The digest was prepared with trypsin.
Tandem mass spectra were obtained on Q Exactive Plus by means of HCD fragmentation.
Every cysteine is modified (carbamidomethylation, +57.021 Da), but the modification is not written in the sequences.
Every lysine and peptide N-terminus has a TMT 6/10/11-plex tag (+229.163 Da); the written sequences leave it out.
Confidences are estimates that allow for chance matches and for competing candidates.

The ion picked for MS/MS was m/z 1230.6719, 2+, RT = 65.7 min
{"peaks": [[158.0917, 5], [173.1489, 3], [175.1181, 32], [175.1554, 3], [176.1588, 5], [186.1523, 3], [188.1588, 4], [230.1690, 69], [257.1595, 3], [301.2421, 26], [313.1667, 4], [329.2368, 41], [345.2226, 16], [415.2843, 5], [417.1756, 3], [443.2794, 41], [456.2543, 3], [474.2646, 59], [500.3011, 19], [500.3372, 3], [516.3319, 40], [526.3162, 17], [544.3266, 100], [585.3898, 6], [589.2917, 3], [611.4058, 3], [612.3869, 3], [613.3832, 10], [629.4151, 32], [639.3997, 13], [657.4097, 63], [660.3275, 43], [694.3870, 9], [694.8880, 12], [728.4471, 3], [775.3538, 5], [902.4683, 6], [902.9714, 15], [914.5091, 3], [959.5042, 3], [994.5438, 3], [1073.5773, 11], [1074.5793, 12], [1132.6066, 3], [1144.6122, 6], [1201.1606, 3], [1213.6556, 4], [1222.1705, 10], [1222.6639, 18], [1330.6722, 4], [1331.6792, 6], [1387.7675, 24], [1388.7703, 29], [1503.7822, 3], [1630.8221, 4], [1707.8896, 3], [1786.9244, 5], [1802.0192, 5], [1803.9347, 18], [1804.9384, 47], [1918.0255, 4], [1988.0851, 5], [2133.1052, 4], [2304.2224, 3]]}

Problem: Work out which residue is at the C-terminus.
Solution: R (arginine).

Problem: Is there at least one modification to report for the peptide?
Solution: No, none to report.

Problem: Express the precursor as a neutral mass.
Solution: Take the m/z, subtract 1.00728, multiply what remains by 2, and you get 2459.329 Da.

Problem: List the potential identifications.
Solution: VNTIPGFDGVVKDADEAVR (secure)

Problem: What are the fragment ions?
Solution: 158.0917 -> y1-NH3 | 175.1181 -> y1 | 230.1690 -> intact tag | 257.1595 -> y2-NH3 | 301.2421 -> a1 | 329.2368 -> b1 | 345.2226 -> y3 | 415.2843 -> a2 | 417.1756 -> int. PGFD | 443.2794 -> b2 | 456.2543 -> y4-H2O | 474.2646 -> y4 | 516.3319 -> a3 | 526.3162 -> b3-H2O | 544.3266 -> b3 | 589.2917 -> y5 | 629.4151 -> a4 | 639.3997 -> b4-H2O | 657.4097 -> b4 | 660.3275 -> y6 | 694.3870 -> y11++ | 694.8880 -> y11++ isotope | 775.3538 -> y7 | 902.4683 -> y15++ | 1073.5773 -> b8 | 1074.5793 -> b8 isotope | 1132.6066 -> y8 | 1387.7675 -> y11 | 1388.7703 -> y11 isotope | 1803.9347 -> y15

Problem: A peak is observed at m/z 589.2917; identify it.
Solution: m/z 589.2917 is identified as y5, representing the last 5 residues (DEAVR), charge 1+.